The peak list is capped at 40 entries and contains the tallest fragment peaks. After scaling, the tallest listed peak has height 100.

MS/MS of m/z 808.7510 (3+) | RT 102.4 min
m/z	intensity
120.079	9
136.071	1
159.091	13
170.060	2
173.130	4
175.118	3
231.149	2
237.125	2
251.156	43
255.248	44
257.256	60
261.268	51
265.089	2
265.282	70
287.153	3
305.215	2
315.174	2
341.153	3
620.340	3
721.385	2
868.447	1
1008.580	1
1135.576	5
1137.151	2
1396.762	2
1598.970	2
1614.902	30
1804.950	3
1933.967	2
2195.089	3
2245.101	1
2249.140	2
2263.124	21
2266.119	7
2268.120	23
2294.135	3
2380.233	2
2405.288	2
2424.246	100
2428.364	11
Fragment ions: [(175.12, "y1 +R"), (1008.58, "y6"), (1396.76, "y10"), (1804.95, "y13 +TFC(cam)"), (1933.97, "y14 +E"), (620.34, "b2 +(tmtpro)-WE"), (721.39, "b3 +T"), (868.45, "b4 +F"), (2424.25, "p"), (120.08, "F immonium"), (159.09, "W immonium"), (305.22, "cleaved tag")]
Ranked matches:
1. (tmtpro)-WETFC(cam)TSSLGETNK(tmtpro)R (0.90)
Modified residues: a TMTpro tag on the N-terminus, carbamidomethylation on C5 and a TMTpro tag on K14
Formula: C93[13C]14H168N24[15N]4O33S
Backbone bonds with an ion: 7 of 14
Source protein: Serine/threonine-protein phosphatase 6 regulatory subunit 3 isoform X1 (Ppp6r3, A0A9J7JKW5)
Location: 496-510
Taxon: Cricetulus griseus
Measured neutral mass: 2423.231 Da
Order not shown by the fragments: T6-L9, G10-K14

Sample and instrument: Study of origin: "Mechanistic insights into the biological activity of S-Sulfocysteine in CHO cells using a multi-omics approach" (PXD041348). Sample source (organism): Cricetulus griseus. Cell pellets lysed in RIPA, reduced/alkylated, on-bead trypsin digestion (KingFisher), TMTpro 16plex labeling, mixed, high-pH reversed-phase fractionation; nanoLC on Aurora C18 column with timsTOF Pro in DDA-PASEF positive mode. Conditions of this sample: run type: fraction series; strain: CHO-K1 GS; material: cells; extract: tryptic peptides, high pH reversed-phase fraction; fraction: fraction 4. Digestion was done with trypsin. Instrument for these spectra: timsTOF Pro.